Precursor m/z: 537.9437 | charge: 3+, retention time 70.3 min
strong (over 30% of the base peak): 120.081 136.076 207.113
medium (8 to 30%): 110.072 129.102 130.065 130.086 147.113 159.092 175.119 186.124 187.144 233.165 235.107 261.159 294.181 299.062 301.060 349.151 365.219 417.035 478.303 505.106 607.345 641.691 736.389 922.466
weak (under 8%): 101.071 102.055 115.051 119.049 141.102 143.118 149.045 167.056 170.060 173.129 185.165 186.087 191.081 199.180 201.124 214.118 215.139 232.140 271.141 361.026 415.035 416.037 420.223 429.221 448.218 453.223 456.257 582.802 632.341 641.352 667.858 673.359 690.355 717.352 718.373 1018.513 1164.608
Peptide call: YANVK[GG]WEELAFK
Certainty: 99%
PTMs: a diglycine remnant of ubiquitin on K5 | Formula: C76H110N18O21 | Monoisotopic mass: 1610.8093 Da | Precursor mass error: -0.0 ppm | Explained intensity: 64% | Observed mass: 1610.809 Da
Peak assignments: 147.113 -> y1, 294.181 -> y2, 365.219 -> y3, 478.303 -> y4, 607.345 -> y5, 736.389 -> y6, 922.466 -> y7, 1164.608 -> y8, 582.802 -> y8^2+, 632.341 -> y9^2+, 235.107 -> b2, 349.151 -> b3, 448.218 -> b4, 690.355 -> b5, 129.102 -> y1-H2O, 130.086 -> y1-NH3, 718.373 -> y6-H2O, 453.223 -> y7-NH3^2+, 207.113 -> a2, 420.223 -> a4, 186.087 -> int. AN, 186.124 -> int. NV-CO, 214.118 -> int. NV, 429.221 -> int. K[GG]W, 456.257 -> int. NVK[GG], 102.055 -> Imm-E, 120.081 -> Imm-F, 136.076 -> Imm-Y, 159.092 -> Imm-W

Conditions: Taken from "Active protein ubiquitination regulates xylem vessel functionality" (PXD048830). The sample derives from Arabidopsis thaliana. Sample conditions: material: seedling; treatment: dexamethasone (DEX); dose: 10 uM; time: 6 h; medium: Murashige and Skoog medium; extract: ubiquitin remnant (K-ε-GG) peptide immunoprecipitation. Digest: trypsin. The measurements used Q Exactive Plus as the mass spectrometer and HCD for fragmentation.